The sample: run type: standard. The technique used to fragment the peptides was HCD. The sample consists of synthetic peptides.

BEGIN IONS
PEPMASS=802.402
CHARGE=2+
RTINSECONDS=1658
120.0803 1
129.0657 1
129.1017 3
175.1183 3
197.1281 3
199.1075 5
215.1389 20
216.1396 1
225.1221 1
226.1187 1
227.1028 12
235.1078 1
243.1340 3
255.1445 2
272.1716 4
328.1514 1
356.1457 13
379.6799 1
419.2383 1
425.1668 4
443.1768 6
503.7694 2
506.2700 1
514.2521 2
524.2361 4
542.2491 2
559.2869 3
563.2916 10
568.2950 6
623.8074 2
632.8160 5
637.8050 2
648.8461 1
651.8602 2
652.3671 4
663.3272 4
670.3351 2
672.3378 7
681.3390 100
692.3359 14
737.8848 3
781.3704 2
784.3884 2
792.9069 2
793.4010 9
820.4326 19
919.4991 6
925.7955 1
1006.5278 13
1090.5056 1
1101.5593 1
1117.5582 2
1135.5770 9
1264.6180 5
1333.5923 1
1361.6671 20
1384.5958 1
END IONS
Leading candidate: EIPEESVKEGSFPR - 99%
PTMs: none; Formula: C70H110N18O25; Calculated monoisotopic mass: 1602.7890 Da; Intensity explained: 87%; Bonds covered: 13 of 13; Order not shown by the fragments: none
Interpreted peaks: 175.12 y(1), 272.17 y(2), 419.24 y(3), 506.27 y(4), 563.29 y(5), 692.34 y(6), 820.43 y(7), 919.50 y(8), 1006.53 y(9), 503.77 y(9)(2+), 1135.58 y(10), 568.30 y(10)(2+), 1264.62 y(11), 632.82 y(11)(2+), 1361.67 y(12), 681.34 y(12)(2+), 737.88 y(13)(2+), 243.13 b(2), 255.14 y(2)-NH3, 1117.56 y(10)-H2O, 559.29 y(10)-H2O(2+), 623.81 y(11)-H2O(2+), 672.34 y(12)-H2O(2+), 225.12 b(2)-H2O, 215.14 a(2), 793.40 parent-H2O(2+), 199.11 internal PE-CO, 227.10 internal PE, 235.11 internal SF, 356.15 internal PEE, 443.18 internal PEES, 542.25 internal PEESV, 120.08 imm F, 216.14 a(2) isotope